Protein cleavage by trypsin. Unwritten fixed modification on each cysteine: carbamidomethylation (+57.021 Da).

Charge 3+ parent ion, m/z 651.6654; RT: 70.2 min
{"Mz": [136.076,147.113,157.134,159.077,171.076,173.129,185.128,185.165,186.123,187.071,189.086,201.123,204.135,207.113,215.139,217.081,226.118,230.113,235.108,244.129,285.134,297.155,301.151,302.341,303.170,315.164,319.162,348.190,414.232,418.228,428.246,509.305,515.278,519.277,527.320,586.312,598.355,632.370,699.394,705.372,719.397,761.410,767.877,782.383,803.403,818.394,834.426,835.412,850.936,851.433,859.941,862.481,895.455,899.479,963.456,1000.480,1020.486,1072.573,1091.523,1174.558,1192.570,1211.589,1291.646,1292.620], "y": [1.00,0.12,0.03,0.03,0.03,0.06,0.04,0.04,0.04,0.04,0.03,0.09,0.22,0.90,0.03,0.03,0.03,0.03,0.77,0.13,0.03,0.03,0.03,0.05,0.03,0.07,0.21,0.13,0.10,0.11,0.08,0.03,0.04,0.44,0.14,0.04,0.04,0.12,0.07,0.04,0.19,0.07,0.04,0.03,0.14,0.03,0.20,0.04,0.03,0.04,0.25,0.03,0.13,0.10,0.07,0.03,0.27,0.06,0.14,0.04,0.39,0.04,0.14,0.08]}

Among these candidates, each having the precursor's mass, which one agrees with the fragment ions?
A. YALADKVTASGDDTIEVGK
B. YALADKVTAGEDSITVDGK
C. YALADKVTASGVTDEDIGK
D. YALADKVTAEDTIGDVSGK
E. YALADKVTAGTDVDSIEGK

Best fit: B

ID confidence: very strong
Assignments: 136.076 (imm. Y); 147.113 (y1); 157.134 (AL-CO internal); 159.077 (AD-CO internal); 173.129 (VT-CO internal); 185.128 (AL internal); 186.123 (y2-H2O); 187.071 (AD internal); 201.123 (VT internal); 204.135 (y2); 207.113 (a2); 215.139 (IT internal); 230.113 (TAG internal); 235.108 (b2); 244.129 (DK internal); 301.151 (y3-H2O); 315.164 (ADK internal); 319.162 (y3); 348.190 (b3); 414.232 (ADKV internal); 418.228 (y4); 519.277 (y5); 632.370 (y6); 719.397 (y7); 761.410 (b7); 767.877 (y15++); 803.403 (y16++); 834.426 (y8); 850.936 (y17-H2O++); 851.433 (y17-NH3++); 859.941 (y17++); 862.481 (b8); 895.455 (y18++); 963.456 (y9); 1020.486 (y10); 1091.523 (y11); 1174.558 (y12-H2O); 1192.570 (y12); 1291.646 (y13)